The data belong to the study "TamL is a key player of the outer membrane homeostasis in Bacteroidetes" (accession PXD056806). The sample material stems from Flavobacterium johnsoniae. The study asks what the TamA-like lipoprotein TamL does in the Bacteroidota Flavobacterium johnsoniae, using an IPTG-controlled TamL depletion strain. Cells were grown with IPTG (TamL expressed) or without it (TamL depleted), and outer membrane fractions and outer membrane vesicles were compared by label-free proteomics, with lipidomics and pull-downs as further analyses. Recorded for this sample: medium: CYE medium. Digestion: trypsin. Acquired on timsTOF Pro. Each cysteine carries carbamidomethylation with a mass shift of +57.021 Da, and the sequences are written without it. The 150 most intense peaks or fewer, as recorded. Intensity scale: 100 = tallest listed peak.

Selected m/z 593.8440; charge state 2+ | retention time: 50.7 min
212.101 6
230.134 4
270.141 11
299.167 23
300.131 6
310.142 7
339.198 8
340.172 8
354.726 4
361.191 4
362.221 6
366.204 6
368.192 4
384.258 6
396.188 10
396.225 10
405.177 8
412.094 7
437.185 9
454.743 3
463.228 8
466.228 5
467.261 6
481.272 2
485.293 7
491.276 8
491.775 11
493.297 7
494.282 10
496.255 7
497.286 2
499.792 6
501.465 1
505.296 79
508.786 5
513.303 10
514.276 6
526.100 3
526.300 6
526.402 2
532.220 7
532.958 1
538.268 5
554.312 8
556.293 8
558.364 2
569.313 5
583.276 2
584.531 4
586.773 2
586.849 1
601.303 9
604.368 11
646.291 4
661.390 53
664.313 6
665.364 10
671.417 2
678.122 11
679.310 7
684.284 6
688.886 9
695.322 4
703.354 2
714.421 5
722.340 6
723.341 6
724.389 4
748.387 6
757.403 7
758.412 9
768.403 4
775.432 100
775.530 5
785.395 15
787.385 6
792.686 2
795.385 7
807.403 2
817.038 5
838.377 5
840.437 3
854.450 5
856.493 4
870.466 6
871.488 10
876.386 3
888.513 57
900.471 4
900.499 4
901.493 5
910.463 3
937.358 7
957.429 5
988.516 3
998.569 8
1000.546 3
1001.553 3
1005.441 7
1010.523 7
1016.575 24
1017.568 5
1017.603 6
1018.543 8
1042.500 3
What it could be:
- GIQLNGVGTSIK (high, 99%)
PTMs: none
Formula: C51H91N15O17
Mass error: +1.4 ppm
Bond coverage: 6 of 11
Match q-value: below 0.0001
Protein match: Beta-glucosidase (SAMN05444388_104193, A0A1M5MJ24)
Location: 221-232
Species: Flavobacterium johnsoniae
Measured neutral mass: 1185.673 Da
Identified fragments: 505.296 y5, 604.368 y6, 661.390 y7, 775.432 y8, 888.513 y9, 1016.575 y10, 508.786 y10^2, 299.167 b3, 526.300 b5, 758.412 y8-NH3, 871.488 y9-NH3, 998.569 y10-H2O, 499.792 y10-H2O^2, 665.364 b7-NH3, 910.463 b10-NH3